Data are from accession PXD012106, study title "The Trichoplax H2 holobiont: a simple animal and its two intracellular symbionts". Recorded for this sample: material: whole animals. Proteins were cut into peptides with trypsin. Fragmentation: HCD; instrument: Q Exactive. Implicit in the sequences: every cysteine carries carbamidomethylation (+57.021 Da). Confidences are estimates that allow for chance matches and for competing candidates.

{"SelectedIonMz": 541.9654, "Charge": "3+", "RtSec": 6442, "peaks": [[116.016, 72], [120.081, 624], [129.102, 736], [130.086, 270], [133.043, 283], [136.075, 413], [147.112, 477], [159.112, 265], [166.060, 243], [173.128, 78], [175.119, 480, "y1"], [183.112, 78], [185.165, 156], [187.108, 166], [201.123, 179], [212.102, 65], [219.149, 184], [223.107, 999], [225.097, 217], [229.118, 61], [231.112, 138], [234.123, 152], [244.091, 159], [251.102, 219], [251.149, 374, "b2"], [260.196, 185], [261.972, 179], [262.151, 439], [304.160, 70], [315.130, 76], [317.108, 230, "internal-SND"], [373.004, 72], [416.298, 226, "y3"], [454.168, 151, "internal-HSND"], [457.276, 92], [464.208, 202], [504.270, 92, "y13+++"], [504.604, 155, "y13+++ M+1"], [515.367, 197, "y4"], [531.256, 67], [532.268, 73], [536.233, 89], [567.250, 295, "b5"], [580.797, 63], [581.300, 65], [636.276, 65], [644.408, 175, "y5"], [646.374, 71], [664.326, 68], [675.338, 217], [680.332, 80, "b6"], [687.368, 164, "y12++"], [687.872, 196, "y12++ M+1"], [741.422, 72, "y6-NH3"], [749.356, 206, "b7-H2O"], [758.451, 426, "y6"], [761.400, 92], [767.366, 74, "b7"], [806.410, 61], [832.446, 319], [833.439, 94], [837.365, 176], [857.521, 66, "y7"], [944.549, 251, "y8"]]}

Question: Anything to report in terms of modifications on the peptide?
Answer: Modifications to report: none.

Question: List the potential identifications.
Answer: {"IHSNDISVNEVLKR": "99%"}